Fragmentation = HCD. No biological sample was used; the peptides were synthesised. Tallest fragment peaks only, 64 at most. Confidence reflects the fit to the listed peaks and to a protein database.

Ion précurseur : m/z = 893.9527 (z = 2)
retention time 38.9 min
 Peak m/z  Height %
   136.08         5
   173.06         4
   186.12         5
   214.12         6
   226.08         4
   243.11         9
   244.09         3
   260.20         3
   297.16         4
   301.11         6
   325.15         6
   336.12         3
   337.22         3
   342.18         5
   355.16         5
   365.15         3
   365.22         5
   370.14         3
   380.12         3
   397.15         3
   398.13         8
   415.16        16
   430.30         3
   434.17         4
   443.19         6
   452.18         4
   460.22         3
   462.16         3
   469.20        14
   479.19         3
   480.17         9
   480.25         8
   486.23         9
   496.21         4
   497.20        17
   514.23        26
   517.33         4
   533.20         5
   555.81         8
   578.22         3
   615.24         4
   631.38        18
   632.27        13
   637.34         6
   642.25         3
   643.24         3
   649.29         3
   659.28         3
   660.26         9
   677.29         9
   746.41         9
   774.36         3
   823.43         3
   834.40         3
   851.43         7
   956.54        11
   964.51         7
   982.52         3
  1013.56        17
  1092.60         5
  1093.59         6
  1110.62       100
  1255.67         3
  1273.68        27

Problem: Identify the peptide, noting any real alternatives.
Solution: GDQNVYPGPIDNSGLLK
Confidence: high
Alternative assignments: none in contention

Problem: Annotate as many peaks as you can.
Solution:
136.08  immonium Y
173.06  b2
186.12  int(NV-CO)
214.12  int(NV)
243.11  int(QN)
244.09  int(DQ)
260.20  y2
301.11  b3
342.18  int(QNV)
365.22  int(PGPI)
397.15  b4-H2O
398.13  b4-NH3
415.16  b4
430.30  y4
480.25  int(PGPID)
486.23  a5
496.21  b5-H2O
497.20  b5-NH3
514.23  b5
517.33  y5
555.81  y11^2
631.38  y6
637.34  y12^2
649.29  a6
659.28  b6-H2O
660.26  b6-NH3
677.29  b6
746.41  y7
956.54  y9
1013.56  y10
1092.60  y11-H2O
1093.59  y11-NH3
1110.62  y11
1255.67  y12-H2O
1273.68  y12